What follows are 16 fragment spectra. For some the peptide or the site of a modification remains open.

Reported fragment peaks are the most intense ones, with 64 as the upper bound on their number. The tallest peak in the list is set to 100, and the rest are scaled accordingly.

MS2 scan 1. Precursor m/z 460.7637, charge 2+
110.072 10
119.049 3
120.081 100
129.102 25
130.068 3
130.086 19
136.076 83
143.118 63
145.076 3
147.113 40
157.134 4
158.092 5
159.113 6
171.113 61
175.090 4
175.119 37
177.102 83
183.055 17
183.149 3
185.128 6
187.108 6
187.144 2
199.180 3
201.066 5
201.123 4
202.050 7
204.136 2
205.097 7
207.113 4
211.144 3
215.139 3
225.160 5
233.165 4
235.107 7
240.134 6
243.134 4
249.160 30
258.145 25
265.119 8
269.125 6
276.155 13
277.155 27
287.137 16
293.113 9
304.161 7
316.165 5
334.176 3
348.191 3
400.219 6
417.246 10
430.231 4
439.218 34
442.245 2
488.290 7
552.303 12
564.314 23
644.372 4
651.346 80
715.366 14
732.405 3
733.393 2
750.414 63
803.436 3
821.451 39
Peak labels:
ion	m/z
y(1)+ +R	175.119
y(2)+ +E	304.161
y(3)+ +I	417.246
y(4)+ +F	564.314
y(5)+ +S	651.346
y(6)+ +V	750.414
y(7)+ +A	821.451
b(2)+ +VA	171.113
y(1)-NH3+	158.092
y(2)-NH3+	287.137
y(3)-NH3+	400.219
y(6)-H2O+	732.405
y(6)-NH3+	733.393
y(7)-H2O+	803.436
a(2)+	143.118
internal-VS-CO	159.113
internal-VS	187.108
internal-SF-CO	207.113
internal-IE-CO	215.139
internal-SF	235.107
internal-AVS-H2O	240.134
internal-IE	243.134
internal-AVS	258.145
internal-VSF-H2O	316.165
internal-VSF	334.176
internal-SFI	348.191
immonium F	120.081
Proposed sequence: VAVSFIER, 0.99
Mods: none
Molecular formula: C42H69N11O12
Share of listed intensity explained: 54%
Bonds covered: 7 of 7

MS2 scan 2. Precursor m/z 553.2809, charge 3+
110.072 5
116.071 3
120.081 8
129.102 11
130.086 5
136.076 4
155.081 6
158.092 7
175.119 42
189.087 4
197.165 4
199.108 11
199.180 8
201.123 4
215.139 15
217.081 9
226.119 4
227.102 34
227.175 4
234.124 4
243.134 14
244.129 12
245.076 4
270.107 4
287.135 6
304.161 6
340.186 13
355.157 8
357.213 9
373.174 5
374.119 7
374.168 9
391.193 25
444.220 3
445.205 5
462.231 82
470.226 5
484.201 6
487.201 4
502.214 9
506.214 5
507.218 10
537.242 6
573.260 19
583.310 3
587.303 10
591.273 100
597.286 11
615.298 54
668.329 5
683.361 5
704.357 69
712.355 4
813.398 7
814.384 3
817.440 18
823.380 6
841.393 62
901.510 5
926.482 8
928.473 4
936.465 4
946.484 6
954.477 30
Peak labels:
ion	m/z
y(1)+ +R	175.119
y(2)+ +E	304.161
y(3)+ +S	391.193
y(4)+ +A	462.231
y(5)+ +E	591.273
y(6)+ +L	704.357
y(7)+ +I	817.440
y(8)+ +E	946.484
b(2)+ +KD	244.129
b(3)+ +E	373.174
b(4)+ +E	502.214
b(5)+ +L	615.298
b(6)+ +P	712.355
b(7)+ +E	841.393
b(8)+ +I	954.477
y(1)-NH3+	158.092
y(2)-NH3+	287.135
y(3)-NH3+	374.168
y(4)-H2O+	444.220
y(4)-NH3+	445.205
y(5)-H2O+	573.260
y(8)-H2O+	928.473
b(2)-H2O+	226.119
b(2)-NH3+	227.102
b(3)-H2O+	355.157
b(4)-H2O+	484.201
b(5)-H2O+	597.286
b(7)-H2O+	823.380
b(8)-H2O+	936.465
a(5)+	587.303
a(7)+	813.398
a(8)+	926.482
internal-SE-CO	189.087
internal-IL-CO	199.180
internal-EL-CO	215.139
internal-SE	217.081
internal-IL	227.175
internal-EL	243.134
internal-DE	245.076
internal-ELP	340.186
internal-DEE	374.119
internal-DEEL	487.201
Proposed sequence: KDEELPEILEASER, 0.99
Mods: none
Molecular formula: C70H116N18O28
Share of listed intensity explained: 86%
Bonds covered: 12 of 13

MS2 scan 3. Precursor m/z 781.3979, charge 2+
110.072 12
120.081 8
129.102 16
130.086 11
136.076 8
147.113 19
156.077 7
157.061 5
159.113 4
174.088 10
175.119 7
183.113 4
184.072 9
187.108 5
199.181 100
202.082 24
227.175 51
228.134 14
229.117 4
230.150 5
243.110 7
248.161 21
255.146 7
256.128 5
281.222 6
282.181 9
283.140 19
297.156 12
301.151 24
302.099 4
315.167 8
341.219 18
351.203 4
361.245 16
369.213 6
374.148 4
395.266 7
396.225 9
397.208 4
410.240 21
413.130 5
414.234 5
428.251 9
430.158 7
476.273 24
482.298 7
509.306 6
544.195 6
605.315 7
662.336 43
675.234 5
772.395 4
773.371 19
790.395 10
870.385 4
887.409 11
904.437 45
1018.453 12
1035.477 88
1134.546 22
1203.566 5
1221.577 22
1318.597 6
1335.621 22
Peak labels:
ion	m/z
y(1)+ +K	147.113
y(2)+ +T	248.161
y(3)+ +L	361.245
y(4)+ +D	476.273
y(5)+ +E	605.315
y(6)+ +G	662.336
y(7)+ +Q	790.395
y(8)+ +N	904.437
y(9)+ +M	1035.477
y(10)+ +V	1134.546
y(11)+ +S	1221.577
y(12)+ +N	1335.621
b(2)+ +LL	227.175
b(3)+ +N	341.219
b(4)+ +S	428.251
y(1)-H2O+	129.102
y(1)-NH3+	130.086
y(2)-H2O+	230.150
y(7)-NH3+	773.371
y(8)-NH3+	887.409
y(9)-NH3+	1018.453
y(11)-H2O+	1203.566
y(12)-NH3+	1318.597
b(4)-H2O+	410.240
b(5)-H2O+	509.306
a(2)+	199.181
internal-SV-CO	159.113
internal-NS-CO	174.088
internal-NS-H2O	184.072
internal-SV	187.108
internal-NS	202.082
internal-LN	228.134
internal-DL	229.117
internal-NQ	243.110
internal-NSV-H2O	283.140
internal-LNS-H2O	297.156
internal-NSV	301.151
internal-GED	302.099
internal-LNS	315.167
internal-MNQ	374.148
internal-LNSV	414.234
internal-QGED	430.158
Proposed sequence: LLNSVMNQGEDLTK, 0.99
Mods: none
Molecular formula: C65H112N18O24S
Share of listed intensity explained: 85%
Bonds covered: 12 of 13

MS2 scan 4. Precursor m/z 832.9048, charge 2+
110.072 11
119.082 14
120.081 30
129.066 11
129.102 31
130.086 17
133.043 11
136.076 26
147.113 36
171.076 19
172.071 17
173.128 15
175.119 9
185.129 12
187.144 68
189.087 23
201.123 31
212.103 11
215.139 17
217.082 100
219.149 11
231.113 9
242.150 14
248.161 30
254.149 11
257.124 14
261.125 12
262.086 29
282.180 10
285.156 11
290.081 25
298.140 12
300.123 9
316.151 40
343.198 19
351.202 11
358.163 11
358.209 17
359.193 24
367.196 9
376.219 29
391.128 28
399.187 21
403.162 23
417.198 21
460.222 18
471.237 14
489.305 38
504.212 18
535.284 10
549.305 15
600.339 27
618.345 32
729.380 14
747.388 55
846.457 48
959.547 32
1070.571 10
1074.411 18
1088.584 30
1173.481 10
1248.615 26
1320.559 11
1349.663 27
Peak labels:
ion	m/z
y(1)+ +K	147.113
y(2)+ +T	248.161
y(3)+ +Q	376.219
y(4)+ +L	489.305
y(5)+ +E	618.345
y(6)+ +E	747.388
y(7)+ +V	846.457
y(8)+ +L	959.547
y(9)+ +E	1088.584
y(10)+ +C(+57.02)	1248.615
y(11)+ +T	1349.663
b(2)+ +TD	217.082
b(3)+ +V	316.151
b(4)+ +T	417.198
y(1)-H2O+	129.102
y(1)-NH3+	130.086
y(3)-H2O+	358.209
y(3)-NH3+	359.193
y(5)-H2O+	600.339
y(6)-H2O+	729.380
y(9)-H2O+	1070.571
b(3)-H2O+	298.140
b(4)-H2O+	399.187
a(2)+	189.087
internal-VT-CO	173.128
internal-VT	201.123
internal-LQ	242.150
internal-TC(+57.02)	262.086
internal-C(+57.02)E	290.081
internal-LQT	343.198
internal-VEE	358.163
internal-TC(+57.02)E	391.128
internal-C(+57.02)EL	403.162
internal-TC(+57.02)EL	504.212
immonium C(cam)	133.043
Proposed sequence: TDVTC(+57.02)ELVEELQTK, 0.99
Mods: carbamidomethylation on C5
Molecular formula: C69H117N17O28S
Share of listed intensity explained: 68%
Bonds covered: 12 of 13

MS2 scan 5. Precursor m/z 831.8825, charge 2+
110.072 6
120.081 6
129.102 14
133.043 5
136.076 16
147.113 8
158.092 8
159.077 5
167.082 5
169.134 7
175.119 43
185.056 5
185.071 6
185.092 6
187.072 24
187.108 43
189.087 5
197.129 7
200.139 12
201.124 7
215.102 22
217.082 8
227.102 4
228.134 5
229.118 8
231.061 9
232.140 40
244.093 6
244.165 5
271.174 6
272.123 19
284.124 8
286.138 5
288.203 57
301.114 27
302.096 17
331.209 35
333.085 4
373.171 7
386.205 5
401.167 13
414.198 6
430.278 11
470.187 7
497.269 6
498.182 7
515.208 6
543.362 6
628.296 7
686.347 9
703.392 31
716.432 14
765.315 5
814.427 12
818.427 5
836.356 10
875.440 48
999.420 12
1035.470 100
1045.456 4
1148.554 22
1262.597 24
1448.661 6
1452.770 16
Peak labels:
ion	m/z
y(1)+ +R	175.119
y(2)+ +G	232.140
y(3)+ +V	331.209
y(4)+ +V	430.278
y(5)+ +L	543.362
y(6)+ +C(+57.02)	703.392
y(8)+ +GD	875.440
y(9)+ +C(+57.02)	1035.470
y(10)+ +I	1148.554
y(11)+ +N	1262.597
y(13)+ +GE	1448.661
b(2)+ +DV	215.102
b(3)+ +G	272.123
b(4)+ +E	401.167
b(5)+ +N	515.208
b(6)+ +I	628.296
y(1)-NH3+	158.092
b(5)-NH3+	498.182
a(2)+	187.108
a(4)+	373.171
internal-GE-CO	159.077
internal-GE	187.072
internal-NI-CO	200.139
internal-NI	228.134
internal-EN	244.093
internal-VGE	286.138
internal-GEN	301.114
internal-C(+57.02)GD	333.085
internal-GENI	414.198
immonium C(cam)	133.043
Proposed sequence: DVGENIC(+57.02)GDC(+57.02)LVVGR, 0.99
Mods: carbamidomethylation on C7 and carbamidomethylation on C10
Molecular formula: C66H111N21O25S2
Share of listed intensity explained: 65%
Bonds covered: 12 of 14

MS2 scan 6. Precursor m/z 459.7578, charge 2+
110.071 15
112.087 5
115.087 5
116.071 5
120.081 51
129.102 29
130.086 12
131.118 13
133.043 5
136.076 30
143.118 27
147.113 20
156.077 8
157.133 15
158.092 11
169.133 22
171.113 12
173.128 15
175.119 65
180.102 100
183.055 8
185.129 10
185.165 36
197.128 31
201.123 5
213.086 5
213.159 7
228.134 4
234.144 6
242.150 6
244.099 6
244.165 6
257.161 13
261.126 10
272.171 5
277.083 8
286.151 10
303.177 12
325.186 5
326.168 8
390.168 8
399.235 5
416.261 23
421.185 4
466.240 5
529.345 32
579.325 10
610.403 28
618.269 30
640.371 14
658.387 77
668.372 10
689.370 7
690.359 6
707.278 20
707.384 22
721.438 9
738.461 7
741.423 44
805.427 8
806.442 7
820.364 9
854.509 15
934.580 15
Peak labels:
ion	m/z
y(1)+ +R	175.119
y(2)+ +Q	303.177
y(3)+ +L	416.261
y(4)+ +L	529.345
y(5)+ +E	658.387
y(6)+ +M(+15.99)	805.427
b(2)+ +LM(+15.99)	261.126
b(3)+ +E	390.168
y(1)-NH3+	158.092
y(2)-NH3+	286.151
y(3)-NH3+	399.235
y(5)-H2O+	640.371
y(6)-CH4SO+	741.423
b(2)-CH4SO+	197.128
b(3)-CH4SO+	326.168
immonium R-NH3	112.087
Proposed sequence: LM(+15.99)ELLQR, 0.50; LM(+15.99)EIIQR, 0.50
Leucine and isoleucine cannot be told apart here.

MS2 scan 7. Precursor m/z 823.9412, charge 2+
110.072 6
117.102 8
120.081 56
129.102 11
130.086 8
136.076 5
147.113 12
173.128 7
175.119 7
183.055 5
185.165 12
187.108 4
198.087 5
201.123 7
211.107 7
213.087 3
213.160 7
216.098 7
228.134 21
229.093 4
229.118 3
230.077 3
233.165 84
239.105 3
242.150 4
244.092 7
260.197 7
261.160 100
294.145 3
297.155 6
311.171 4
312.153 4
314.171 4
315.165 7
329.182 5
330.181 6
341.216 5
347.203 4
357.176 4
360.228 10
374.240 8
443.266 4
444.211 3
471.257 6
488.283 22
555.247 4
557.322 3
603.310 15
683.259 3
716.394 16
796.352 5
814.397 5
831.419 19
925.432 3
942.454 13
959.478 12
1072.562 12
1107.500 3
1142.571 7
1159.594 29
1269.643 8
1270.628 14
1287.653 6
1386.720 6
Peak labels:
ion	m/z
y(1)+ +K	147.113
y(2)+ +L	260.197
y(3)+ +N	374.240
y(5)+ +DN	603.310
y(6)+ +L	716.394
y(7)+ +D	831.419
y(8)+ +Q	959.478
y(9)+ +L	1072.562
y(11)+ +QS	1287.653
y(12)+ +V	1386.720
b(2)+ +FL	261.160
b(3)+ +V	360.228
b(4)+ +Q	488.283
b(10)+	1159.594
y(1)-H2O+	129.102
y(1)-NH3+	130.086
y(7)-NH3+	814.397
y(8)-NH3+	942.454
y(11)-H2O+	1269.643
y(11)-NH3+	1270.628
b(4)-NH3+	471.257
b(10)-NH3+	1142.571
a(2)+	233.165
internal-SL-CO	173.128
internal-LV-CO	185.165
internal-QS-H2O	198.087
internal-SL	201.123
internal-LV	213.160
internal-QS	216.098
internal-VQ	228.134
internal-NN	229.093
internal-DL	229.118
internal-DN	230.077
internal-LQ	242.150
internal-QD	244.092
internal-VQS-H2O	297.155
internal-QSL-H2O	311.171
internal-VQS	315.165
internal-QSL	329.182
internal-LVQ	341.216
internal-LQD	357.176
internal-SLQD	444.211
immonium F	120.081
Proposed sequence: FLVQSLQDLDNNLK, 0.99
Mods: none
Molecular formula: C73H119N19O24
Share of listed intensity explained: 87%
Bonds covered: 12 of 13

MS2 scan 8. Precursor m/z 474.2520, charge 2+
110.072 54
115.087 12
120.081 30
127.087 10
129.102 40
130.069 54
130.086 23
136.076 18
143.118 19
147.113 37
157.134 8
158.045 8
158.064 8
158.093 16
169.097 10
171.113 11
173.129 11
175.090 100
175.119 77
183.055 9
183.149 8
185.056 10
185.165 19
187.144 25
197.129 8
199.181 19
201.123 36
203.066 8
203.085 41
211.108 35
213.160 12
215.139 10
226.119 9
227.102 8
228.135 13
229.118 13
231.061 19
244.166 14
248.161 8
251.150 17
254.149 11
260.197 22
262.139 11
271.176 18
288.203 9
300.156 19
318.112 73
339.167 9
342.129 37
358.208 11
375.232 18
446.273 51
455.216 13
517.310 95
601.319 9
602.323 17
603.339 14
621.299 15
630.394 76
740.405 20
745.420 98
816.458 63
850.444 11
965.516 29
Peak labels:
ion	m/z
y(1)+ +R	175.119
y(2)+ +L	288.203
y(3)+ +S	375.232
y(4)+ +A	446.273
y(5)+ +A	517.310
y(6)+ +L	630.394
y(7)+ +D	745.420
y(8)+ +A	816.458
b(2)+ +MA	203.085
b(3)+ +D	318.112
y(1)-NH3+	158.093
y(2)-NH3+	271.176
y(3)-NH3+	358.208
a(2)+	175.090
internal-SL-CO	173.129
internal-SL	201.123
internal-DL	229.118
internal-ADL	300.156
Proposed sequence: MADLAASLR, 0.99
Mods: none
Molecular formula: C39H70N12O13S
Share of listed intensity explained: 51%
Bonds covered: 8 of 8

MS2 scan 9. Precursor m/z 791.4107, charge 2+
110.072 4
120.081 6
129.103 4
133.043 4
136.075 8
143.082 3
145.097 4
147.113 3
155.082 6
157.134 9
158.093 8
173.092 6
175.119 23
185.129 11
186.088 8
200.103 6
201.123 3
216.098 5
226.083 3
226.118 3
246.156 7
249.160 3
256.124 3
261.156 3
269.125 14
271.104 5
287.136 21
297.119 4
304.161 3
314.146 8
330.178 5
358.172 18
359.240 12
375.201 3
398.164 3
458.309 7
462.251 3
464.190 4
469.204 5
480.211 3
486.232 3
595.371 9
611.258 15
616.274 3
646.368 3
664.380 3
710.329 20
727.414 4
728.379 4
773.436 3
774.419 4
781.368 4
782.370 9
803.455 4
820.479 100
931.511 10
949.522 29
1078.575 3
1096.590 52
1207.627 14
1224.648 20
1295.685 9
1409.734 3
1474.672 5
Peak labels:
ion	m/z
y(1)+ +R	175.119
y(2)+ +A	246.156
y(3)+ +L	359.240
y(4)+ +V	458.309
y(5)+ +H	595.371
y(7)+ +PQ	820.479
y(8)+ +E	949.522
y(9)+ +F	1096.590
y(10)+ +Q	1224.648
y(11)+ +A	1295.685
y(12)+ +N	1409.734
b(2)+ +AT	173.092
b(3)+ +N	287.136
b(4)+ +A	358.172
b(5)+ +Q	486.232
y(1)-NH3+	158.093
y(7)-NH3+	803.455
y(8)-H2O+	931.511
y(9)-H2O+	1078.575
y(10)-NH3+	1207.627
b(2)-H2O+	155.082
b(3)-H2O+	269.125
b(5)-NH3+	469.204
b(6)-NH3+	616.274
a(2)+	145.097
a(4)+	330.178
internal-LA-CO	157.134
internal-LA	185.129
internal-NA	186.088
internal-AQ	200.103
internal-TN	216.098
internal-PQ	226.118
internal-NAQ	314.146
internal-PQHVLA	646.368
immonium H	110.072
immonium F	120.081
Proposed sequence: ATNAQFEPQHVLAR, 0.99
Mods: none
Molecular formula: C69H108N22O21
Share of listed intensity explained: 77%
Bonds covered: 11 of 13

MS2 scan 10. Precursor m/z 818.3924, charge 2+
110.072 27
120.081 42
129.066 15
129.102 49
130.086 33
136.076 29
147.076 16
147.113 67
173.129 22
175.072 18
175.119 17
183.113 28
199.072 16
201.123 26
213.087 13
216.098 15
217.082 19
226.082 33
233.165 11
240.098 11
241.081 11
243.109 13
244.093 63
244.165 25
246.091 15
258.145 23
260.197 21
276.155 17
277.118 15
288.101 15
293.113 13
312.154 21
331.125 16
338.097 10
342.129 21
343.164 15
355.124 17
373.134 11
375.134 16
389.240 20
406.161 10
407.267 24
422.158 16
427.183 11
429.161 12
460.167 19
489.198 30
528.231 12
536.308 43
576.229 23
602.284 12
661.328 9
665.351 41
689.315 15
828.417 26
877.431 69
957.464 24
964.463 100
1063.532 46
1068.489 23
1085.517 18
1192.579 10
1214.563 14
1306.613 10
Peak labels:
ion	m/z
y(1)+ +K	147.113
y(2)+ +E	276.155
y(3)+ +I	389.240
y(4)+ +F	536.308
y(5)+ +E	665.351
y(7)+ +PD	877.431
y(8)+ +S	964.463
y(9)+ +V	1063.532
y(10)+ +E	1192.579
y(11)+ +N	1306.613
b(2)+ +IS	201.123
y(1)-H2O+	129.102
y(1)-NH3+	130.086
y(2)-H2O+	258.145
b(2)-H2O+	183.113
b(3)-H2O+	312.154
b(4)-NH3+	427.183
a(2)+	173.129
internal-SE-H2O	199.072
internal-PD	213.087
internal-EN-CO	216.098
internal-SE	217.082
internal-EN-H2O	226.082
internal-EN	244.093
internal-EF	277.118
internal-SEN	331.125
internal-PDE	342.129
internal-NEV	343.164
internal-ENE-H2O	355.124
internal-ENE	373.134
internal-SPDE	429.161
internal-SENE	460.167
internal-PDEF	489.198
internal-PDEFI	602.284
immonium F	120.081
Proposed sequence: ISENEVSPDEFIEK, 0.99
Mods: none
Molecular formula: C71H110N16O28
Share of listed intensity explained: 67%
Bonds covered: 11 of 13

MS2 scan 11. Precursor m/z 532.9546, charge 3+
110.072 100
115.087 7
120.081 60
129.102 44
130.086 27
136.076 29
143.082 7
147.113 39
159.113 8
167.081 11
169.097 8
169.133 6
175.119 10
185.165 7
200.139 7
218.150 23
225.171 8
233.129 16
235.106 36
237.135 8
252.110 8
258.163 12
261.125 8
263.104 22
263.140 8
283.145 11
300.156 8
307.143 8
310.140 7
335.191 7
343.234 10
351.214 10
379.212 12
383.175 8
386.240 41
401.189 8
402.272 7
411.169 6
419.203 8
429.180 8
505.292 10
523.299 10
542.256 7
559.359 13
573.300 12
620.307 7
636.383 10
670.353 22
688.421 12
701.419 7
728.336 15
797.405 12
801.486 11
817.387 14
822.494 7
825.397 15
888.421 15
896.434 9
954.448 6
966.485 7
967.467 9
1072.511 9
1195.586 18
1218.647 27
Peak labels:
ion	m/z
y(1)+ +K	147.113
y(2)+ +A	218.150
y(4)+ +AL	402.272
y(7)+ +ALD	701.419
y(7)++	351.214
y(12)+	1218.647
b(2)+ +AA	143.082
b(4)+ +VH	379.212
b(8)+	825.397
b(9)+ +A	896.434
b(10)+ +A	967.467
b(12)+ +LD	1195.586
y(1)-H2O+	129.102
y(1)-NH3+	130.086
y(2)-H2O+	200.139
a(2)+	115.087
a(8)+	797.405
internal-ALD	300.156
internal-PPD	310.140
immonium H	110.072
Proposed sequence: AAVHPPDHAALDALAK, 0.99
Mods: none
Molecular formula: C71H113N21O21
Share of listed intensity explained: 41%
Bonds covered: 8 of 15

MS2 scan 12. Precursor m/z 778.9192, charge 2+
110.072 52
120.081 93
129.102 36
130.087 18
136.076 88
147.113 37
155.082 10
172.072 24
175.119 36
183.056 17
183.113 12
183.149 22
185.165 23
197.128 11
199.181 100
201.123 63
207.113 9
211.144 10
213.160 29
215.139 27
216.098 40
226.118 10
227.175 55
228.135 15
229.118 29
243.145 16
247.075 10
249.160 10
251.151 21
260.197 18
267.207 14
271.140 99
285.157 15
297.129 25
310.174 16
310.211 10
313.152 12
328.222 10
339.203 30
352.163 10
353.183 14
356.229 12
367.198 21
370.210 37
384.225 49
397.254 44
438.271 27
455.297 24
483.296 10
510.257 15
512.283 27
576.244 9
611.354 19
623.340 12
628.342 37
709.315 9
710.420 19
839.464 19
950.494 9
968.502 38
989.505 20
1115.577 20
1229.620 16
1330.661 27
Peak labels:
ion	m/z
y(1)+ +K	147.113
y(2)+ +L	260.197
y(3)+ +H	397.254
y(4)+ +D	512.283
y(5)+ +V	611.354
y(6)+ +V	710.420
y(7)+ +E	839.464
y(8)+ +E	968.502
y(9)+ +F	1115.577
y(10)+ +N	1229.620
y(11)+ +T	1330.661
b(2)+ +LL	227.175
b(3)+ +T	328.222
y(1)-H2O+	129.102
y(1)-NH3+	130.087
y(8)-H2O+	950.494
b(3)-H2O+	310.211
a(2)+	199.181
internal-VDH	352.163
immonium H	110.072
immonium F	120.081
Proposed sequence: LLTNFEEVVDHLK, 0.99
Mods: none
Molecular formula: C71H113N17O22
Share of listed intensity explained: 39%
Bonds covered: 11 of 12

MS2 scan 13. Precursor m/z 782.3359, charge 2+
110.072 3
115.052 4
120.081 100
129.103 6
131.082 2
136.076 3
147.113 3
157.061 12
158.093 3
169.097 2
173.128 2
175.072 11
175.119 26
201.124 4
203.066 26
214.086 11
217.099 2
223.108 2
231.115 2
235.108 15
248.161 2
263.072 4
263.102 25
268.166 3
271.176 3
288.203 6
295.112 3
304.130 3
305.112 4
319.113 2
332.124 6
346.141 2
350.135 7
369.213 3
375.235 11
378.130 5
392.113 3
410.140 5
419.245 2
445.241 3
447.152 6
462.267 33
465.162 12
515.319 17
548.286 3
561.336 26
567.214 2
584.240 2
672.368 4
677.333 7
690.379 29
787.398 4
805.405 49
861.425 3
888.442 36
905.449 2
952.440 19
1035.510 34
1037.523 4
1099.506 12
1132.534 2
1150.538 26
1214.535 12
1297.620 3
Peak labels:
ion	m/z
y(1)+ +R	175.119
y(2)+ +L	288.203
y(3)+ +S	375.235
y(4)+ +S	462.267
y(5)+ +V	561.336
y(6)+ +E	690.379
y(7)+ +D	805.405
y(8)+ +M(+15.99)	952.440
y(9)+ +F	1099.506
y(10)+ +D	1214.535
b(2)+ +SD	203.066
b(3)+ +F	350.135
b(4)+ +D	465.162
y(1)-NH3+	158.093
y(2)-NH3+	271.176
y(4)-NH3+	445.241
y(6)-H2O+	672.368
y(7)-H2O+	787.398
y(8)-CH4SO+	888.442
y(9)-CH4SO+	1035.510
y(10)-CH4SO+	1150.538
b(3)-H2O+	332.124
b(4)-H2O+	447.152
a(2)+	175.072
internal-SL-CO	173.128
internal-SL	201.124
internal-DF-CO	235.108
internal-M(+15.99)D	263.072
internal-DF	263.102
internal-FM(+15.99)	295.112
internal-DFD	378.130
internal-M(+15.99)DE	392.113
internal-DFM(+15.99)	410.140
immonium F	120.081
Proposed sequence: SDFDFM(+15.99)DEVSSLR, 0.99
Mods: oxidation on M6
Molecular formula: C66H98N16O26S
Share of listed intensity explained: 83%
Bonds covered: 11 of 12

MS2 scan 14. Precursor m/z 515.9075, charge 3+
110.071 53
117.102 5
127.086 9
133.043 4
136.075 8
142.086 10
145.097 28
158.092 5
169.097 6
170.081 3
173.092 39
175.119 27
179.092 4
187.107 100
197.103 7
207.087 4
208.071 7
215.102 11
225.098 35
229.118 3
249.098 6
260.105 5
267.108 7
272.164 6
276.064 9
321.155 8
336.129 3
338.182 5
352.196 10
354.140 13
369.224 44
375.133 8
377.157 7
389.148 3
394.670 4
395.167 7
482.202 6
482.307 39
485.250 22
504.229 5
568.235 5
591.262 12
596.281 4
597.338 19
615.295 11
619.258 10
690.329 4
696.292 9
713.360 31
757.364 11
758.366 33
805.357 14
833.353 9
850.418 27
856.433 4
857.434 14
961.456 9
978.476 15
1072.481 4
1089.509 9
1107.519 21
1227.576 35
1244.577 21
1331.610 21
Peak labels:
ion	m/z
y(1)+ +R	175.119
y(2)+ +Y	338.182
y(3)+ +F	485.250
y(5)+ +VE	713.360
y(6)+ +H	850.418
y(7)+ +Q	978.476
y(8)+ +E	1107.519
y(9)+ +H	1244.577
y(10)+ +S	1331.610
b(2)+ +DV	215.102
b(5)+ +SHE	568.235
b(6)+ +Q	696.292
b(7)+ +H	833.353
y(1)-NH3+	158.092
y(2)-NH3+	321.155
y(4)-H2O+	596.281
y(7)-NH3+	961.456
y(8)-H2O+	1089.509
a(2)+	187.107
a(7)+	805.357
internal-SH-CO	197.103
internal-SH-H2O	207.087
internal-SH	225.098
internal-VE	229.118
internal-HE-H2O	249.098
internal-HE	267.108
internal-SHE-H2O	336.129
internal-SHE	354.140
internal-HEQ-H2O	377.157
internal-HEQ	395.167
immonium H	110.071
immonium Y	136.075
Proposed sequence: DVSHEQHVEFYR, 0.99
Mods: none
Molecular formula: C68H96N20O22
Share of listed intensity explained: 56%
Bonds covered: 9 of 11

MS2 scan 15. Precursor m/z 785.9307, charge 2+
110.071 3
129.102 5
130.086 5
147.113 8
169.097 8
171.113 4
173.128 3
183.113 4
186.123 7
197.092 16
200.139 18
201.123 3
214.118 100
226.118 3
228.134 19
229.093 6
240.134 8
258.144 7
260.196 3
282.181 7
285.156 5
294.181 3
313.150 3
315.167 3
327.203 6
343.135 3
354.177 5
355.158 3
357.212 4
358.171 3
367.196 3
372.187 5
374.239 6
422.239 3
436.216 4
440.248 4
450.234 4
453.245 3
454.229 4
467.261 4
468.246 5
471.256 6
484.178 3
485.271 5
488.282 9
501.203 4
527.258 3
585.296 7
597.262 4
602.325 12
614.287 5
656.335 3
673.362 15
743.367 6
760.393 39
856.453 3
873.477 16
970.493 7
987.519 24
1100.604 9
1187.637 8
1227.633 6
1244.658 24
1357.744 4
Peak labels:
ion	m/z
y(1)+ +K	147.113
y(2)+ +I	260.196
y(3)+ +N	374.239
y(4)+ +N	488.282
y(5)+ +N	602.325
y(6)+ +A	673.362
y(7)+ +S	760.393
y(8)+ +L	873.477
y(9)+ +N	987.519
y(10)+ +L	1100.604
y(11)+ +S	1187.637
y(12)+ +G	1244.658
y(13)+ +I	1357.744
b(2)+ +VN	214.118
b(3)+ +I	327.203
b(5)+ +GS	471.256
y(1)-H2O+	129.102
y(1)-NH3+	130.086
y(3)-NH3+	357.212
y(5)-NH3+	585.296
y(6)-NH3+	656.335
y(7)-NH3+	743.367
y(7)-NH3++	372.187
y(8)-NH3+	856.453
y(9)-NH3+	970.493
y(12)-NH3+	1227.633
b(2)-NH3+	197.092
b(4)-NH3+	367.196
b(5)-H2O+	453.245
b(5)-NH3+	454.229
a(2)+	186.123
internal-IG	171.113
internal-SL-CO	173.128
internal-SL-H2O	183.113
internal-NI-CO	200.139
internal-SL	201.123
internal-NI	228.134
internal-NN	229.093
internal-IGS-H2O	240.134
internal-IGS	258.144
internal-NIG	285.156
internal-SLN	315.167
internal-NNN	343.135
Proposed sequence: VNIGSLNLSANNNIK, 0.99
Mods: none
Molecular formula: C66H115N21O23
Share of listed intensity explained: 84%
Bonds covered: 13 of 14

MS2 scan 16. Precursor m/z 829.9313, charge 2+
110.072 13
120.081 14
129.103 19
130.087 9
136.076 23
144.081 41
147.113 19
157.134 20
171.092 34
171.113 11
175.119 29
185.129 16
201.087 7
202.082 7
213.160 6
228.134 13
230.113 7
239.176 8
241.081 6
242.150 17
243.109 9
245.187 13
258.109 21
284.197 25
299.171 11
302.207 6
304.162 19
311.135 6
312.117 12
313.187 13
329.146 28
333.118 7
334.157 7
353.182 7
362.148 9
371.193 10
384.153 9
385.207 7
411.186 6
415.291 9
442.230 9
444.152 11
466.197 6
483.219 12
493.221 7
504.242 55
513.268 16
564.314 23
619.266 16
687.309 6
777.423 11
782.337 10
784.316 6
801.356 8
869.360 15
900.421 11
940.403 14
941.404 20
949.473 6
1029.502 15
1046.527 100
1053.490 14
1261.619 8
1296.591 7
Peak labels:
ion	m/z
y(1)+ +R	175.119
y(2)+ +E	304.162
y(11)+	1261.619
b(2)+ +VQ	228.134
b(3)+ +A	299.171
Proposed sequence: VQAVVAVC(+57.02)SELQAER, 0.90
Mods: carbamidomethylation on C8
Molecular formula: C69H119N21O24S
Share of listed intensity explained: 8%
Bonds covered: 5 of 14

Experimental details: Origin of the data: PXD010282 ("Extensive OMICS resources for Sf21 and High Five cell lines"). Organisms in this study: Spodoptera frugiperda and Trichoplusia ni. Proteins were digested with trypsin. Processing: isotope clusters collapsed and converted to charge 1; other peaks left as measured.